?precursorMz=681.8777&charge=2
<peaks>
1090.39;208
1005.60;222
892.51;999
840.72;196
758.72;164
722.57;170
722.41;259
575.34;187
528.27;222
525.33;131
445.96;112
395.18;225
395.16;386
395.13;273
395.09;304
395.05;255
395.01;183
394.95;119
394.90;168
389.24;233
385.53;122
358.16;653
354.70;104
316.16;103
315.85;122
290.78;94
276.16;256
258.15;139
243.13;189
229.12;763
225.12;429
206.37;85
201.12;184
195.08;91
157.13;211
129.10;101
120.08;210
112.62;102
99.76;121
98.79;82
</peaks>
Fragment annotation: 276.16 [y2]; 389.24 [y3]; 575.34 [y5]; 722.41 [y6]; 892.51 [y8]; 1005.60 [y9]; 243.13 [b2]; 358.16 [b3]; 528.27 [b5]; 129.10 [y1-18]; 258.15 [y2-18]; 225.12 [b2-18]; 201.12 [int. LD-28]; 229.12 [int. LD]; 120.08 [F immonium]
Candidate sequences:
#1 [+42.0106]-SLDIGLFSVLEK	99%
Calculated monoisotopic mass: 1361.7442 Da
Mass error: -2.5 ppm
Cleavages seen: 8 of 11
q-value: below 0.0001
Protein: Putative importin beta-1 (G4VHN1)

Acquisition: This sample is of Schistosoma mansoni origin. Sample conditions: material: esophageal fragment of adult worm; time: adult, 45 days after mouse infection. Digestion enzyme: trypsin. The mass spectrometer used for acquisition was Q Exactive HF.